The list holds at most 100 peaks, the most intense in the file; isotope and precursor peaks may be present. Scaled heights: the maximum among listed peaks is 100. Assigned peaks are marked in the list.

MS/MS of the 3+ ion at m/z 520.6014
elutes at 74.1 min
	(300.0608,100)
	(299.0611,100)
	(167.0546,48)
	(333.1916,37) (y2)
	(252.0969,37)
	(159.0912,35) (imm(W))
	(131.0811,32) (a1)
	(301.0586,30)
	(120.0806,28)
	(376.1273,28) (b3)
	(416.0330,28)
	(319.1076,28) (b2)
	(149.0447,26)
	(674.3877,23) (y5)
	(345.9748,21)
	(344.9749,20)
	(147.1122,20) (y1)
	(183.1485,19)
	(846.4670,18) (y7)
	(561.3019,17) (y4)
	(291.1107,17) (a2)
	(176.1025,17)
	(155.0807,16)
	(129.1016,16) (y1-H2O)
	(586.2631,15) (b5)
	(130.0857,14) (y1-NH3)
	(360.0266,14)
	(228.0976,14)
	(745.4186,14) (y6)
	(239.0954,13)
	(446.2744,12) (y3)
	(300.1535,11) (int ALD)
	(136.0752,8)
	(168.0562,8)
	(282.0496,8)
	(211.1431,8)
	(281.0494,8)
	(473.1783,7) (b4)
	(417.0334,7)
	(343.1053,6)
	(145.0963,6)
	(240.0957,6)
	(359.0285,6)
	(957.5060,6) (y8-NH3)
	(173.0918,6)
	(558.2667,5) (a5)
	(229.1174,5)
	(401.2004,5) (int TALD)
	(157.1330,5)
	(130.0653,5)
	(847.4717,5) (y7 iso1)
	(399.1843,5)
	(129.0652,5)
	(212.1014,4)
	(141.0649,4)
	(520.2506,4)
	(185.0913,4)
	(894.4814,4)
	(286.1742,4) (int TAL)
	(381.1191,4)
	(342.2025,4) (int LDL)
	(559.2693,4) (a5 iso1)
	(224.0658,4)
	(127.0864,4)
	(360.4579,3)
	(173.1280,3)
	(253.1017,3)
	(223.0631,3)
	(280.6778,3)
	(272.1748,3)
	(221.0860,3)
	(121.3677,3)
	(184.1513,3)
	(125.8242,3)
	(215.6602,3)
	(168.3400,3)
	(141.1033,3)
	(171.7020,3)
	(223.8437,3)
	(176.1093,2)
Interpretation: (cam)-TC(cam)GPLQTALDLWK
Conf.: high, 90%
Not ruled out: none in contention
Modifications: carbamidomethylation on the N-terminus and carbamidomethylation on C2; Chemical formula: C69H110N18O21S; Calculated mass: 1558.7814 Da; Matched intensity: 34%; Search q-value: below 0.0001; Protein match: Ribulose bisphosphate carboxylase large chain (rbcL, Q9TK52); Taxon: Phaeodactylum tricornutum; Precursor neutral mass: 1558.782 Da

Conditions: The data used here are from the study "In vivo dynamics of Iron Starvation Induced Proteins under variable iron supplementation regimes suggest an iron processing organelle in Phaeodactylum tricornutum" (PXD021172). The biological source of the sample is Phaeodactylum tricornutum. Experimental condition: material: cells. Proteins were proteolysed with trypsin. The mass spectrometer was Q Exactive Plus.